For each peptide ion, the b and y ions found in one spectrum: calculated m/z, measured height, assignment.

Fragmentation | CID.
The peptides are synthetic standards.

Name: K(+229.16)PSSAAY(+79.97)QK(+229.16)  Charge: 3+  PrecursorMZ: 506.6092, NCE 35
228.163,1.0 b2(2+)
252.671,2.0 y2(2+)
271.679,6.0 b3(2+)
315.195,7.0 b4(2+)
350.713,22.0 b5(2+)
374.186,7.0 y3(2+)
376.276,43.0 y1
386.232,42.0 b6(2+)
409.704,100.0 y4(2+)
445.223,29.0 y5(2+)
455.318,23.0 b2
488.739,64.0 y6(2+)
532.255,9.0 y7(2+)
542.350,6.0 b3
571.776,43.0 b8(2+)
580.781,5.0 y8(2+)
629.382,13.0 b4
700.419,47.0 b5
747.364,34.0 y3
771.456,7.0 b6
818.401,22.0 y4
1014.486,1.0 b7

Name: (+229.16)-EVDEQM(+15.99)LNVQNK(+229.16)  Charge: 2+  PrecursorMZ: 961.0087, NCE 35
359.213,9.1 b1
376.276,27.3 y1
458.281,9.1 b2
490.319,18.2 y2
573.308,100.0 b3
618.377,36.4 y3
702.351,27.3 b4
717.446,18.2 y4
830.409,36.4 b5
831.489,45.5 y5
944.573,27.3 y6
1090.529,18.2 b7
1091.608,18.2 y7
1204.572,9.1 b8
1303.640,18.2 b9
1348.709,45.5 y9
1431.699,9.1 b10
1463.736,18.2 y10
1545.742,18.2 b11

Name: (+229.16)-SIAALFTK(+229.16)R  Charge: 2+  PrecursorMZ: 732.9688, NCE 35
317.202,59.0 b1
430.286,62.0 b2
447.292,8.0 y5(2+)
482.811,7.0 y6(2+)
501.323,73.0 b3
518.329,8.0 y7(2+)
532.377,17.0 y2
572.361,83.0 b4
574.871,15.0 y8(2+)
633.424,30.0 y3
645.913,66.0 b8(2+)
685.445,70.0 b5
780.493,54.0 y4
832.513,35.0 b6
893.577,65.0 y5
933.561,16.0 b7
964.614,72.0 y6
1035.651,100.0 y7
1148.735,48.0 y8
1290.819,52.0 b8

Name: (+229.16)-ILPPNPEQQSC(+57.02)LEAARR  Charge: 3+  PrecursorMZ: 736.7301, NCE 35
237.151,5.0 y4(2+)
301.672,1.0 y5(2+)
343.254,28.0 b1
358.214,1.0 y6(2+)
438.229,2.0 y7(2+)
456.338,59.0 b2
473.294,7.0 y4
481.745,3.0 y8(2+)
545.775,2.0 y9(2+)
553.391,4.0 b3
602.337,2.0 y5
609.804,23.0 y10(2+)
674.325,2.0 y11(2+)
715.421,17.0 y6
722.852,10.0 y12(2+)
764.487,30.0 b5
779.873,4.0 y13(2+)
828.400,10.0 y14(2+)
861.540,1.0 b6
875.452,1.0 y7
876.926,100.0 y15(2+)
933.468,55.0 y16(2+)
962.484,3.0 y8
990.582,29.0 b7
1017.536,26.0 b16(2+)
1090.542,1.0 y9
1118.641,2.0 b8
1218.601,1.0 y10
1246.699,1.0 b9
1333.731,1.0 b10
1735.889,3.0 b13

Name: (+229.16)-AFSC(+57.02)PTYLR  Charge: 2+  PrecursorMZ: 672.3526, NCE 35
288.203,6.0 y2
301.207,47.0 b1
448.276,41.0 b2
451.266,9.0 y3
535.308,39.0 b3
552.314,14.0 y4
649.367,78.0 y5
695.338,100.0 b4
792.391,8.0 b5
809.397,41.0 y6
893.439,55.0 b6
896.429,67.0 y7
1043.498,91.0 y8
1056.502,63.0 b7
1169.586,55.0 b8

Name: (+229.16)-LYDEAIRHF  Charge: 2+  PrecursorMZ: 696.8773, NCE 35
286.669,2.0 y4(2+)
303.145,12.0 y2
343.254,13.0 b1
386.709,2.0 y6(2+)
459.246,4.0 y3
506.318,9.0 b2
545.808,83.0 b7(2+)
572.330,5.0 y4
614.338,77.0 b8(2+)
621.345,100.0 b3
643.367,30.0 y5
750.387,22.0 b4
772.410,87.0 y6
821.424,16.0 b5
887.437,9.0 y7
934.508,18.0 b6
1050.500,25.0 y8
1090.609,17.0 b7

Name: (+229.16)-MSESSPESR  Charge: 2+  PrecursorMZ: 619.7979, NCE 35
175.119,1.0 y1
244.627,6.0 y4(2+)
262.151,61.0 y2
361.211,12.0 b1
391.194,1.0 y3
396.180,1.0 y7(2+)
439.696,1.0 y8(2+)
448.243,8.0 b2
488.246,10.0 y4
575.278,15.0 y5
577.285,38.0 b3
662.310,31.0 y6
664.317,14.0 b4
751.349,44.0 b5
791.353,6.0 y7
848.402,3.0 b6
878.385,27.0 y8
977.445,100.0 b7
1064.477,12.0 b8

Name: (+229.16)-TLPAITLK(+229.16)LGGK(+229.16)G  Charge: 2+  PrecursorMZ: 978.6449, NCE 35
331.218,18.0 b1
433.297,3.0 y2
444.302,39.0 b2
490.319,9.0 y3
509.345,1.0 y6(2+)
541.355,4.0 b3
547.340,21.0 y4
565.887,2.0 y7(2+)
612.392,26.0 b4
616.411,8.0 y8(2+)
648.936,8.0 b8(2+)
660.424,27.0 y5
672.953,7.0 y9(2+)
705.478,10.0 b9(2+)
708.471,3.0 y10(2+)
725.476,21.0 b5
733.989,15.0 b10(2+)
756.997,73.0 y11(2+)
762.500,3.0 b11(2+)
813.540,37.0 y12(2+)
826.524,15.0 b6
939.608,9.0 b7
941.129,55.0 b12(2+)
1017.682,28.0 y6
1130.766,18.0 y7
1231.814,49.0 y8
1296.865,18.0 b8
1344.898,15.0 y9
1409.950,14.0 b9
1415.935,7.0 y10
1466.971,4.0 b10
1512.988,100.0 y11
1523.993,3.0 b11
1626.072,10.0 y12

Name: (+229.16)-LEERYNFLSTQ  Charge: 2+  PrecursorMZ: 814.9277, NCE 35
248.124,2.7 y2
335.156,2.7 y3
343.254,33.8 b1
448.240,1.4 y4
460.756,4.1 b5(2+)
472.297,39.2 b2
517.777,35.1 b6(2+)
579.283,5.4 y9(2+)
591.311,25.7 b7(2+)
595.309,4.1 y5
601.339,28.4 b3
643.804,10.8 y10(2+)
647.853,37.8 b8(2+)
691.369,83.8 b9(2+)
709.352,1.4 y6
741.893,100.0 b10(2+)
757.441,10.8 b4
872.415,4.1 y7
920.504,5.4 b5
1028.516,13.5 y8
1034.547,10.8 b6
1157.559,21.6 y9
1181.615,12.2 b7
1286.601,17.6 y10
1294.699,23.0 b8
1381.731,12.2 b9
1482.779,5.4 b10

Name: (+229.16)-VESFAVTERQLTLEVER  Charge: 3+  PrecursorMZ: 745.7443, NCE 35
304.162,3.4 y2
329.239,8.0 b1
373.706,3.4 y6(2+)
403.230,23.9 y3
430.248,6.8 y7(2+)
458.281,13.6 b2
494.277,2.3 y8(2+)
532.273,8.0 y4
545.313,10.2 b3
572.328,48.9 y9(2+)
624.843,31.8 b9(2+)
636.849,6.8 y10(2+)
645.357,12.5 y5
687.373,13.6 y11(2+)
688.872,17.0 b10(2+)
692.382,15.9 b4
763.419,19.3 b5
772.426,9.1 y13(2+)
795.938,20.5 b12(2+)
845.960,6.8 y14(2+)
852.480,23.9 b13(2+)
859.488,14.8 y7
862.487,23.9 b6
889.476,27.3 y15(2+)
917.001,100.0 b14(2+)
953.997,35.2 y16(2+)
963.535,8.0 b7
966.536,30.7 b15(2+)
987.547,19.3 y8
1031.057,67.0 b16(2+)
1092.578,11.4 b8
1376.737,1.1 b10

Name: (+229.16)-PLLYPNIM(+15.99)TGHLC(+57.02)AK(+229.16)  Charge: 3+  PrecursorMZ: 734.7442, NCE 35
376.276,23.1 y1
429.247,15.4 y5(2+)
440.307,15.4 b2
447.313,23.1 y2
457.758,7.7 y6(2+)
508.281,15.4 y7(2+)
553.391,23.1 b3
607.344,100.0 y3
716.454,76.9 b4
720.428,76.9 y4
741.902,30.8 b11(2+)
743.889,15.4 y11(2+)
798.445,30.8 b12(2+)
825.421,15.4 y12(2+)
857.486,15.4 y5
878.460,15.4 b13(2+)
881.963,7.7 y13(2+)
914.508,23.1 y6
927.550,23.1 b6
1015.556,23.1 y7
1040.634,15.4 b7
1345.739,7.7 b10

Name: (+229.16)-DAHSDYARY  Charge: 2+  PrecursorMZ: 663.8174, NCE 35
320.666,1.0 b4(2+)
338.182,1.0 y2
345.197,23.0 b1
378.180,6.0 b5(2+)
409.219,10.0 y3
416.234,9.0 b2
456.204,1.0 y7(2+)
459.711,9.0 b6(2+)
491.723,2.0 y8(2+)
495.230,8.0 b7(2+)
553.293,11.0 b3
572.283,99.0 y4
573.281,81.0 b8(2+)
640.325,7.0 b4
687.310,3.0 y5
755.352,100.0 b5
774.342,8.0 y6
911.401,10.0 y7
918.415,4.0 b6
982.438,23.0 y8
989.453,4.0 b7

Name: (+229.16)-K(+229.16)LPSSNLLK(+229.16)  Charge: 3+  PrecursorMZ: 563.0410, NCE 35
188.642,2.0 y1(2+)
294.218,46.0 b1(2+)
350.760,65.0 b2(2+)
358.747,1.0 y4(2+)
376.276,62.0 y1
399.286,6.0 b3(2+)
402.263,1.0 y5(2+)
442.802,43.0 b4(2+)
445.779,1.0 y6(2+)
486.318,38.0 b5(2+)
489.360,91.0 y2
494.305,6.0 y7(2+)
543.340,100.0 b6(2+)
587.428,26.0 b1
599.882,83.0 b7(2+)
602.444,32.0 y3
656.424,35.0 b8(2+)
700.512,25.0 b2
716.487,22.0 y4
803.519,21.0 y5
884.597,2.0 b4
890.551,9.0 y6
971.629,4.0 b5
987.604,51.0 y7
1085.672,4.0 b6
1100.688,9.0 y8
1198.756,4.0 b7
1311.840,4.0 b8

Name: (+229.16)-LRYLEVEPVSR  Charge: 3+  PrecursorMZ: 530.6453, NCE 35
175.119,9.0 y1
229.640,7.0 y4(2+)
250.181,13.0 b2(2+)
262.151,5.0 y2
331.713,5.0 b3(2+)
343.254,3.0 b1
361.219,4.0 y3
388.255,5.0 b4(2+)
452.776,54.0 b5(2+)
458.272,100.0 y4
499.355,3.0 b2
502.311,18.0 b6(2+)
566.832,86.0 b7(2+)
587.315,22.0 y5
615.358,57.0 b8(2+)
624.341,4.0 y10(2+)
664.892,36.0 b9(2+)
686.383,37.0 y6
708.408,23.0 b10(2+)
775.503,2.0 b4
815.426,9.0 y7
904.545,5.0 b5
928.510,5.0 y8
1003.614,4.0 b6
1091.573,4.0 y9
1132.656,10.0 b7